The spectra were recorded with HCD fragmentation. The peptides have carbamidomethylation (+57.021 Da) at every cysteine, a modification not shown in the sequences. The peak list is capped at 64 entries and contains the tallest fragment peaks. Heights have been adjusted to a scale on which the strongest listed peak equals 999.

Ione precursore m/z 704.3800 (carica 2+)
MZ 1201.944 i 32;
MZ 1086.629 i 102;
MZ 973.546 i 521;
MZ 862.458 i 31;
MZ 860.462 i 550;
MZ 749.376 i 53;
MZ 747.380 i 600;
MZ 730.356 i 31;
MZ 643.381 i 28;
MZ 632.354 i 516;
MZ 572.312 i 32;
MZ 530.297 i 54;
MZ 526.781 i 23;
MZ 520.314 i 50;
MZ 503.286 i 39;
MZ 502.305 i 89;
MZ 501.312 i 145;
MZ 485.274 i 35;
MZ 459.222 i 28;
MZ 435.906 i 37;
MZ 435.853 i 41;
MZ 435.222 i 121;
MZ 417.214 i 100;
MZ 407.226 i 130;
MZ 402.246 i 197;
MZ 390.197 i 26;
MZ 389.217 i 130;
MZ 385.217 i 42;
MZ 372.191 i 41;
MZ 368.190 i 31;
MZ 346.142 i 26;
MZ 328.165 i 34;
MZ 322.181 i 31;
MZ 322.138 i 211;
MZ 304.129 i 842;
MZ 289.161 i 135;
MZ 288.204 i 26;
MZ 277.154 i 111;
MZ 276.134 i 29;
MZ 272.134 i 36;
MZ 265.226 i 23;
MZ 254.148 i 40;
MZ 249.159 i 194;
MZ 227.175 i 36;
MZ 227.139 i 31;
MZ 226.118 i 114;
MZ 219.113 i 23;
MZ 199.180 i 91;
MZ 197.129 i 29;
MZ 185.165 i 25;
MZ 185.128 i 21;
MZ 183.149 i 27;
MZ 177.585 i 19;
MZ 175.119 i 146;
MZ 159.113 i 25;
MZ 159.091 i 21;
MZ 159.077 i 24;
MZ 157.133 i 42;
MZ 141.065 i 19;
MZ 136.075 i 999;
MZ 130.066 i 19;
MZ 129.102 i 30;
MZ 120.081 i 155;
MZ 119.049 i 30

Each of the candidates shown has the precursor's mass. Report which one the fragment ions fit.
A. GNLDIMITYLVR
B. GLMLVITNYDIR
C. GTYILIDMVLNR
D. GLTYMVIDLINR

Selected: C, GTYILIDMVLNR. For the b and y ions, the match counts are 1 for A, 2 for B, 12 for C and 5 for D.

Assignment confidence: 90%
Peak annotations: {"y1": 175.12, "y2": 289.16, "y3": 402.25, "y4": 501.31, "y5": 632.35, "y6": 747.38, "y7": 860.46, "y8": 973.55, "y9": 1086.63, "b2": 159.08, "b3": 322.14, "b4": 435.22, "y2-NH3": 272.13, "y3-NH3": 385.22, "y6-NH3": 730.36, "b2-H2O": 141.07, "b3-H2O": 304.13, "b4-H2O": 417.21, "b5-H2O": 530.30, "b6-H2O": 643.38, "a4": 407.23, "internal IL-CO": 199.18, "internal IL": 227.18, "internal YI-CO": 249.16, "internal YI": 277.15, "internal DMV": 346.14, "internal IDMV": 459.22, "Imm-Y": 136.08}